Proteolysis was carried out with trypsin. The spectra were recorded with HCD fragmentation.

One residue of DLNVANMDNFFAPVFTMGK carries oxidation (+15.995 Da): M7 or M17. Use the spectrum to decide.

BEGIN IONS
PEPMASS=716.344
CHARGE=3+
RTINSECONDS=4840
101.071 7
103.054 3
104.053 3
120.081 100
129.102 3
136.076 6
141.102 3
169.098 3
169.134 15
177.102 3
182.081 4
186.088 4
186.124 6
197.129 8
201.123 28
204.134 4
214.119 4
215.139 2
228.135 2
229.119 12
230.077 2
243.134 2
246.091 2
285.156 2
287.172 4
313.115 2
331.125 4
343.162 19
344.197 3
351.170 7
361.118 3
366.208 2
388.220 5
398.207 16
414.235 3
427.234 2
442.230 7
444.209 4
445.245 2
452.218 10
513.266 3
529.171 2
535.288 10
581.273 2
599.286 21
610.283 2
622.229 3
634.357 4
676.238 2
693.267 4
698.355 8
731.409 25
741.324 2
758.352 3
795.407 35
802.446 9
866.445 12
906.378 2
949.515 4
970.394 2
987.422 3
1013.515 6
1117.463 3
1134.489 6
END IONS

Placement on M17 fits y7++ at 398.207, y5 at 599.286 and y7 at 795.407; placement on M7 does not. site: M17 | peptide: DLNVANMDNFFAPVFTM[+15.9949]GK.

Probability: 90%
Interpreted peaks: [(204.134, "y2"), (351.170, "y3"), (452.218, "y4"), (599.286, "y5"), (698.355, "y6"), (795.407, "y7"), (398.207, "y7++"), (866.445, "y8"), (1013.515, "y9"), (229.119, "b2"), (343.162, "b3"), (442.230, "b4"), (513.266, "b5"), (758.352, "b7"), (987.422, "b9"), (1134.489, "b10"), (129.102, "y1-H2O"), (186.124, "y2-H2O"), (287.172, "y3-CH4SO"), (388.220, "y4-CH4SO"), (535.288, "y5-CH4SO"), (581.273, "y5-H2O"), (634.357, "y6-CH4SO"), (731.409, "y7-CH4SO"), (366.208, "y7-CH4SO++"), (802.446, "y8-CH4SO"), (949.515, "y9-CH4SO"), (610.283, "b6-NH3"), (741.324, "b7-NH3"), (970.394, "b9-NH3"), (1117.463, "b10-NH3"), (201.123, "a2"), (414.235, "a4"), (141.102, "int. AP-CO"), (169.098, "int. AP"), (169.134, "int. PV-CO"), (186.088, "int. AN"), (197.129, "int. PV"), (214.119, "int. NV"), (228.135, "int. LN"), (230.077, "int. DN"), (246.091, "int. NM"), (285.156, "int. NVA"), (344.197, "int. PVF"), (361.118, "int. NMD"), (445.245, "int. PVFT"), (104.053, "imm. M"), (120.081, "imm. F")]